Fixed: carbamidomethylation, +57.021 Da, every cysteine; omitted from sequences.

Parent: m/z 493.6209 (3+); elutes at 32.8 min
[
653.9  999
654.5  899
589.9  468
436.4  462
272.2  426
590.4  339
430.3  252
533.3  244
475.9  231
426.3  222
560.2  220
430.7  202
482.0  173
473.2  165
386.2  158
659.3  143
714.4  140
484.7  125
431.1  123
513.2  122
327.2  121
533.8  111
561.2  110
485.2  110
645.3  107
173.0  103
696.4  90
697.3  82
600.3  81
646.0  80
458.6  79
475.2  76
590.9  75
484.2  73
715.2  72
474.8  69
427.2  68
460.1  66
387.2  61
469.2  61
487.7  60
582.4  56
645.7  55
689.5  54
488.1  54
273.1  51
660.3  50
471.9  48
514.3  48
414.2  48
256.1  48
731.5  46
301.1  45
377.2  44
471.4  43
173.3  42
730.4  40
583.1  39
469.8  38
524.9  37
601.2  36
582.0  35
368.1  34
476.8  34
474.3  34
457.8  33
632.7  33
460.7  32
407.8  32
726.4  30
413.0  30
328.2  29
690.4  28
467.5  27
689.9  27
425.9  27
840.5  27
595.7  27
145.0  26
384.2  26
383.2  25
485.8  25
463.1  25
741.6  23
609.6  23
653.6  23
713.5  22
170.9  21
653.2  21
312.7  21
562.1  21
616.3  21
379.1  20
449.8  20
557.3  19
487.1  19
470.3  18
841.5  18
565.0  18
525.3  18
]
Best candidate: TAQLQLAEIKHAR, probability 0.99
Modified residues: none; Intensity explained: 30%; Bonds covered: 6 of 12; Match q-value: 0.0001; Measured neutral mass: 1477.841 Da; Residues the ladder does not order: T1-A2, Q5-A7, E8-I9, H11-R13
Matched peaks:
y11 2+: 653.9
y10 2+: 589.9
y11 3+: 436.4
y9 2+: 533.3
b9-H2O 2+: 475.9
a4: 386.2
b9 2+: 484.7
b2: 173.0
b4: 414.2
b3: 301.1
b7: 726.4
y3: 383.2

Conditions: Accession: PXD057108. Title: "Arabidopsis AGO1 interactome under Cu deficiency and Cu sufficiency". This sample is of Arabidopsis thaliana origin. Sample conditions: strain: Col-0; material: seedlings; time: 12 days growth; extract: Strep-Tactin affinity purification of TST-AGO1 complexes. The digestion used trypsin. Instrument and fragmentation method: Orbitrap Fusion, CID. Low-resolution MS/MS; allow 0.5 m/z on fragment masses.